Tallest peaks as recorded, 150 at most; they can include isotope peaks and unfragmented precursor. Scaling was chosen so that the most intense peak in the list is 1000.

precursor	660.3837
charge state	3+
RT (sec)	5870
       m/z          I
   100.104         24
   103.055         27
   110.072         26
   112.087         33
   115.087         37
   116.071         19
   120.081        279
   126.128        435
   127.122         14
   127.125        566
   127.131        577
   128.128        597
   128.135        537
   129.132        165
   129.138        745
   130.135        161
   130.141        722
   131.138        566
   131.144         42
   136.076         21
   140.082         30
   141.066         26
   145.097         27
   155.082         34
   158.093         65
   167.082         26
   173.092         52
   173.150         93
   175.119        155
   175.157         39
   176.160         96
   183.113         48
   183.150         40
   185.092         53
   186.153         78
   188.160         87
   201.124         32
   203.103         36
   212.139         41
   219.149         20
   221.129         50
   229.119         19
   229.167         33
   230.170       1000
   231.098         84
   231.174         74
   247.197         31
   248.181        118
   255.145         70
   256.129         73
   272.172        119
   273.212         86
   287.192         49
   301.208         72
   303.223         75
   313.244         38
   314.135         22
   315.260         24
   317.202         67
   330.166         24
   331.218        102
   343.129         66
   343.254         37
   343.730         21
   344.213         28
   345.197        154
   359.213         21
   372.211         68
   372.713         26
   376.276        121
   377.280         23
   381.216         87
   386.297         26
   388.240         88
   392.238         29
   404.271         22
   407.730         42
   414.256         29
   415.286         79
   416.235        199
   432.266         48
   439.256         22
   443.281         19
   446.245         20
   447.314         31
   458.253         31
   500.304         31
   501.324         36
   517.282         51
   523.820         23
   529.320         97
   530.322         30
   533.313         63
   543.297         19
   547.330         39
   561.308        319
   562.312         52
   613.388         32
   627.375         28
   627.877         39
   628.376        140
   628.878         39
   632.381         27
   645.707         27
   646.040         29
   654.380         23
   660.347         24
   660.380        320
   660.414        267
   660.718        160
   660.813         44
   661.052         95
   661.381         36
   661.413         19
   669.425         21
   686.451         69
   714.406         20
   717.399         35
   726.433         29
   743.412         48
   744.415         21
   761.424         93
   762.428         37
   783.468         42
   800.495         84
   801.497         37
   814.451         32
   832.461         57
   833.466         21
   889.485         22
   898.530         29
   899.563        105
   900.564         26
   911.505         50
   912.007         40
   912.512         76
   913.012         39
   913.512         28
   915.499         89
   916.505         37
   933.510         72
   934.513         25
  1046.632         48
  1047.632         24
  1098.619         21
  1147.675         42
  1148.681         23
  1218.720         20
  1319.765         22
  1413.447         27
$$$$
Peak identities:
175.119: y1+
272.172: y2+
686.451: y4+
343.730: y4++
800.495: y5+
899.563: y6+
1046.632: y7+
523.820: y7++
1147.675: y8+
1218.720: y9+
1319.765: y10+
331.218: b1+
432.266: b2+
561.308: b3+
761.424: b5+
832.461: b6+
933.510: b7+
158.093: y1-NH3+
255.145: y2-NH3+
669.425: y4-NH3+
783.468: y5-NH3+
392.238: y5-NH3++
414.256: b2-H2O+
543.297: b3-H2O+
743.412: b5-H2O+
814.451: b6-H2O+
915.499: b7-H2O+
303.223: a1+
404.271: a2+
533.313: a3+
654.380: precursor-H2O+++
660.380: precursor+++
330.166: internal TEV
112.087: imm. R-NH3
120.081: imm. F
230.170: tag ion
126.128: tag reporter
127.122: tag reporter
127.125: tag reporter
127.131: tag reporter
128.128: tag reporter
128.135: tag reporter
129.132: tag reporter
129.138: tag reporter
130.135: tag reporter
130.141: tag reporter
131.138: tag reporter
131.144: tag reporter
231.174: tag ion isotope
562.312: b3+ isotope
660.718: precursor+++ isotope
661.052: precursor+++ 2nd isotope
661.381: precursor+++ 3rd isotope
744.415: b5-H2O+ isotope
762.428: b5+ isotope
801.497: y5+ isotope
833.466: b6+ isotope
900.564: y6+ isotope
916.505: b7-H2O+ isotope
934.513: b7+ isotope
1047.632: y7+ isotope
1148.681: y8+ isotope
Top candidate: [TMT6plex]-TTEVTATFVNGK[TMT6plex]PR [99%]
Molecular formula: C82[13C]8H149N21[15N]2O26
Error: +2.0 ppm
Matched intensity: 68%
Bonds covered: 12 of 13
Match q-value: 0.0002
Source protein: Photosystem II reaction center Psb28 protein (EHUX00137_LOCUS2774, A0A7S3VYJ3)
Location: 136-149
Neutral mass: 1978.129 Da
Stretches of unproven order: G11-K12

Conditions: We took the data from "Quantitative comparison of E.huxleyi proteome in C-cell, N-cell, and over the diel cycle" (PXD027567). The sample originates from Emiliania huxleyi. The protease here was trypsin. The fragmentation method was HCD, and the measurements were made on Q Exactive HF.